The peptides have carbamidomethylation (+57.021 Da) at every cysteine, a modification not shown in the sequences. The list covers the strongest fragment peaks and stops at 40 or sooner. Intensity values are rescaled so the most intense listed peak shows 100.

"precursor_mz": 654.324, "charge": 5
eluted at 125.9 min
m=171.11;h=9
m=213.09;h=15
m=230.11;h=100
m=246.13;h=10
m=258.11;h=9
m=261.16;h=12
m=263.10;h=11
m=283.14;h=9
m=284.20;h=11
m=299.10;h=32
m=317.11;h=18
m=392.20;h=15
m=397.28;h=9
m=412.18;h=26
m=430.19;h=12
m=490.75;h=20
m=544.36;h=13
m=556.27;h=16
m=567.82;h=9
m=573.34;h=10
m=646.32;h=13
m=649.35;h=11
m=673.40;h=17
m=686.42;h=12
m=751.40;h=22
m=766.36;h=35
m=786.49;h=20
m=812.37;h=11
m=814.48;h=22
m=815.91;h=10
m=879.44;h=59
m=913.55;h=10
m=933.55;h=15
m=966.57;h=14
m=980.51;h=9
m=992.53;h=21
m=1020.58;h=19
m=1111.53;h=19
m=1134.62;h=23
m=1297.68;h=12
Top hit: GNKPDFHLAMPTEQAEGFYNSFLEQLRK
Estimated probability: 0.90
Lower-ranked matches: none
Chemical formula: C147H219N39O44S
Calculated monoisotopic mass: 3266.5819 Da
Intensity explained: 37%
Bonds covered: 11 of 27
Measured neutral mass: 3266.584 Da
Order not shown by the fragments: G1-A9, P11-A15, G17-F18, Q25-K28
Labelled peaks: internal-AEG at 258.11, b3-NH3 at 283.14, internal-TEQA at 430.19, b9++ at 490.75, y4 at 544.36, b10++ at 556.27, y9++ at 567.82, b12-H2O++ at 646.32, y10++ at 649.35, y5 at 673.40, y12++ at 751.40, y6 at 786.49, y13++ at 815.91, y7 at 933.55, b9 at 980.51, y8 at 1020.58, b10 at 1111.53, y9 at 1134.62, y10 at 1297.68

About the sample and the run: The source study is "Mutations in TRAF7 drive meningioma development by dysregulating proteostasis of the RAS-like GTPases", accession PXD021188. Sample from Homo sapiens. Experimental condition: material: primary meningeal cells; extract: tryptic digest, total proteome. Protease: trypsin. Acquisition instrument: Q Exactive HF.